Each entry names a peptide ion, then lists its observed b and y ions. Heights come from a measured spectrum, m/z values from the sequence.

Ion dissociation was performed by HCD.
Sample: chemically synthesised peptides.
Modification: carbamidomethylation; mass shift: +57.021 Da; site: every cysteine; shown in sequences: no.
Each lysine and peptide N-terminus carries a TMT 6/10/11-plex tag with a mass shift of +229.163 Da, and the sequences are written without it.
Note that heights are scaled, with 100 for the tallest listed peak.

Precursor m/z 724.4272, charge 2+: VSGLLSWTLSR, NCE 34
175.119 = 58 y1
262.151 = 11 y2
329.239 = 100 b1
375.235 = 8 y3
416.271 = 29 b2
473.292 = 18 b3
476.283 = 10 y4
586.376 = 34 b4
662.362 = 10 y5
699.460 = 49 b5
749.394 = 22 y6
786.492 = 39 b6
862.478 = 16 y7
972.572 = 10 b7
975.562 = 7 y8
1032.584 = 18 y9
1073.619 = 16 b8
1119.616 = 80 y10
1186.703 = 7 b9
1273.735 = 15 b10

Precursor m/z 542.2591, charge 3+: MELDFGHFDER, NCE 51
175.119 = 59 y1
304.162 = 100 y2
352.162 = 2 y5(2+)
361.211 = 45 b1
419.188 = 7 y3
490.253 = 78 b2
566.257 = 14 y4
603.337 = 14 b3
703.316 = 2 y5
718.364 = 52 b4
760.337 = 3 y6
865.433 = 2 b5
907.406 = 1 y7
922.454 = 2 b6

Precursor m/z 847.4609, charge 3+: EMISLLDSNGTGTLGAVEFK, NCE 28
376.276 = 27 y1
490.253 = 3 b2
496.803 = 5 y7(2+)
523.344 = 48 y2
603.337 = 16 b3
652.387 = 68 y3
690.369 = 10 b4
751.455 = 53 y4
803.453 = 24 b5
822.492 = 30 y5
879.514 = 100 y6
916.538 = 41 b6
992.598 = 20 y7
1031.564 = 23 b7
1093.646 = 6 y8
1118.596 = 9 b8
1150.667 = 13 y9
1232.639 = 10 b9
1289.661 = 8 b10
1390.708 = 9 b11
1447.730 = 4 b12

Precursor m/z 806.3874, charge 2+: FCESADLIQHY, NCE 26
319.140 = 80 y2
377.239 = 4 b1
447.199 = 18 y3
537.269 = 2 b2
560.283 = 7 y4
666.312 = 7 b3
673.367 = 13 y5
715.850 = 59 b10(2+)
753.344 = 5 b4
788.394 = 3 y6
824.381 = 7 b5
939.408 = 69 b6
946.463 = 2 y8
1052.492 = 66 b7
1165.576 = 72 b8
1235.536 = 3 y10
1293.635 = 100 b9